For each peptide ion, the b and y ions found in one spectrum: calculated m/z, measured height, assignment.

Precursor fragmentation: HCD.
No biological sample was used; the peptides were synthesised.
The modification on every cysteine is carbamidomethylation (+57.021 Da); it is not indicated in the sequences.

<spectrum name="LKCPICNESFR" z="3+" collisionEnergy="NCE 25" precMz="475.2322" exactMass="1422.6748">
<x>175.119 242.186 250.138 306.681 322.187 326.656 386.696 402.217 406.671 409.219 443.717 463.213 499.270 508.239 511.740 538.262 591.755 612.354 652.305 655.803 772.384 812.336 886.427 925.420 1022.472</x>
<intensity>9 24 3 7 12 2 10 26 26 73 5 5 10 8 26 42 100 29 93 68 8 62 2 6 10</intensity>
<ion>"y1" "b2" "b4 2+" "b5 2+" "y2" "y5 2+" "b6 2+" "b3" "y6 2+" "y3" "b7 2+" "y7 2+" "b4" "b8 2+" "y8 2+" "y4" "y9 2+" "b5" "y5" "y10 2+" "b6" "y6" "b7" "y7" "y8"</ion>
</spectrum>

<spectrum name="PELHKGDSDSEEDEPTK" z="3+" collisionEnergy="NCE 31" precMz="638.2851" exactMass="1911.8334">
<x>147.113 227.103 248.160 303.174 331.685 340.187 345.213 389.198 432.714 467.704 474.256 477.246 490.228 533.744 598.265 605.341 662.786 718.325 718.805 720.300 777.389 784.821 787.334 843.876 847.368 908.398 934.400 979.448 1049.427 1136.459 1308.507 1436.602</x>
<intensity>26 80 11 18 5 19 80 31 15 9 44 19 68 19 32 9 22 54 39 47 7 41 71 100 35 56 49 12 14 18 25 11</intensity>
<ion>"y1" "b2" "y2" "b5 2+" "b6 2+" "b3" "y3" "b7 2+" "b8 2+" "y8 2+" "y4" "b4" "b9 2+" "b10 2+" "b11 2+" "b5" "b12 2+" "y6" "y13 2+" "b13 2+" "b7" "b14 2+" "y14 2+" "y15 2+" "y7" "y16 2+" "y8" "b9" "y9" "y10" "y12" "y13"</ion>
</spectrum>

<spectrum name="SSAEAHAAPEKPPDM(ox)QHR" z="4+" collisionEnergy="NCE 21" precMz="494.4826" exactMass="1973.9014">
<x>175.071 363.164 417.536 441.215 448.706 534.260 577.274 577.275 600.953 625.801 629.964 661.320 696.838</x>
<intensity>19 4 7 2 4 7 14 14 100 17 30 4 3</intensity>
<ion>"b2" "b8 2+" "y10 3+" "y11 3+" "y7 2+" "y14 3+" "y15 3+" "y9 2+" "y16 3+" "y10 2+" "y17 3+" "y11 2+" "y12 2+"</ion>
</spectrum>

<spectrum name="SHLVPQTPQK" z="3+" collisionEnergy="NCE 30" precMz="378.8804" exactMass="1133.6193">
<x>147.113 186.616 225.098 237.140 275.171 338.182 349.695 372.224 437.251 473.272 534.303 662.362</x>
<intensity>17 3 50 1 12 100 2 44 77 17 5 9</intensity>
<ion>"y1" "y3 2+" "b2" "y4 2+" "y2" "b3" "y6 2+" "y3" "b4" "y4" "b5" "b6"</ion>
</spectrum>

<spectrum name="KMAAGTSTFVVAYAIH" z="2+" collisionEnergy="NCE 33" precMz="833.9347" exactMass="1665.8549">
<x>156.077 260.143 269.161 331.180 340.198 402.217 448.221 459.238 497.755 503.261 547.289 560.286 574.298 582.808 647.318 664.339 673.367 748.366 772.435 895.434 919.504 994.503 1020.551 1093.571 1107.583 1164.608 1208.631 1265.652 1327.672 1336.690 1398.709 1407.727 1511.793 1538.767</x>
<intensity>100 3 23 5 11 5 2 3 7 9 7 4 11 5 2 3 6 3 2 7 2 10 2 5 2 8 1 3 2 1 3 2 1 1</intensity>
<ion>"y1" "b2" "y2" "b3" "y3" "b4" "b9 2+" "b5" "b10 2+" "y4" "b11 2+" "b6" "y5" "b12 2+" "b7" "b13 2+" "y6" "b8" "y7" "b9" "y8" "b10" "y9" "b11" "y10" "b12" "y11" "y12" "b13" "y13" "b14" "y14" "b15" "y15"</ion>
</spectrum>

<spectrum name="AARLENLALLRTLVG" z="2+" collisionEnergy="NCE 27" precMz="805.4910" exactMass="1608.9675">
<x>175.108 299.183 541.309 545.341 611.375 661.899 718.441 734.454 767.975 839.473 842.546 952.557 955.630 1069.673 1198.715 1311.799</x>
<intensity>10 36 39 10 43 22 33 15 100 15 21 24 13 35 14 17</intensity>
<ion>"y2" "b3" "b5" "y5" "b11 2+" "b12 2+" "b13 2+" "y13 2+" "b14 2+" "b8" "y8" "b9" "y9" "y10" "y11" "y12"</ion>
</spectrum>

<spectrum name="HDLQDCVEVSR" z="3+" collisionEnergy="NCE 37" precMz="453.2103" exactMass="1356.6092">
<x>175.119 247.622 253.093 262.151 305.135 361.219 366.177 490.262 494.236 589.330 609.263 749.361 769.293 864.388 868.362</x>
<intensity>35 8 54 24 6 41 41 100 32 36 31 7 13 1 1</intensity>
<ion>"y1" "b4 2+" "b2" "y2" "b5 2+" "y3" "b3" "y4" "b4" "y5" "b5" "y6" "b6" "y7" "b7"</ion>
</spectrum>

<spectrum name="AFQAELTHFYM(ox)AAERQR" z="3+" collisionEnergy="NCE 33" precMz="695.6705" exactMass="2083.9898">
<x>175.119 219.113 230.143 303.178 347.171 418.208 459.279 520.751 547.251 594.285 662.814 713.338 713.827 730.395 761.383 769.880 834.402 869.920 933.949 1007.484 1040.494 1187.563</x>
<intensity>25 38 5 9 42 12 14 8 5 16 29 48 25 6 11 41 45 100 40 4 3 3</intensity>
<ion>"y1" "b2" "y3 2+" "y2" "b3" "b4" "y3" "y8 2+" "b5" "y9 2+" "y10 2+" "y11 2+" "b12 2+" "y6" "b7" "y12 2+" "y13 2+" "y14 2+" "y15 2+" "y16 2+" "y8" "y9"</ion>
</spectrum>

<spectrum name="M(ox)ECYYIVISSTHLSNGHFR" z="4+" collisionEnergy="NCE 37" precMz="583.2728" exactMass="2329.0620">
<x>175.119 277.085 437.116 484.246 516.268 534.770 578.286 600.179 621.802 630.311 678.344 717.343 727.879 763.243 784.421 830.427 876.327 967.486 1068.533 1155.565 1242.597</x>
<intensity>47 26 47 33 8 10 9 38 61 18 42 100 27 26 7 82 10 27 9 7 23</intensity>
<ion>"y1" "b2" "b3" "y8 2+" "y4" "y9 2+" "y10 2+" "b4" "y11 2+" "y5" "y12 2+" "y6" "y13 2+" "b5" "y14 2+" "y7" "b6" "y8" "y9" "y10" "y11"</ion>
</spectrum>

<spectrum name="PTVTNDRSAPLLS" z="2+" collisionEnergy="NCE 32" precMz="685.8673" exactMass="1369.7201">
<x>199.108 219.134 298.176 392.701 399.224 429.271 436.217 471.736 500.308 513.267 520.262 576.804 628.294 633.346 743.441 784.395 858.468 871.427 942.464 972.511 1073.559 1152.601 1172.627 1265.685 1273.675</x>
<intensity>57 30 11 1 7 21 2 67 1 1 82 80 4 11 11 5 9 6 100 26 74 83 61 4 38</intensity>
<ion>"b2" "y2" "b3" "b7 2+" "b4" "y4" "b8 2+" "b9 2+" "y5" "b5" "b10 2+" "b11 2+" "b6" "b12 2+" "y7" "b7" "y8" "b8" "b9" "y9" "y10" "b11" "y11" "b12" "y12"</ion>
</spectrum>

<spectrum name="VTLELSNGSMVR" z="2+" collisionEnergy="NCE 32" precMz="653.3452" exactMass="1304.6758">
<x>175.119 201.123 274.187 314.207 332.166 375.682 405.228 432.224 443.250 492.260 496.745 549.281 553.287 556.334 603.811 643.366 663.324 750.356 863.440 992.483 1105.567 1206.615</x>
<intensity>11 27 4 4 1 1 4 2 14 5 1 19 2 2 1 1 29 100 81 64 40 8</intensity>
<ion>"y1" "b2" "y2" "b3" "y6 2+" "y7 2+" "y3" "y8 2+" "b4" "y4" "y9 2+" "y5" "y10 2+" "b5" "y11 2+" "b6" "y6" "y7" "y8" "y9" "y10" "y11"</ion>
</spectrum>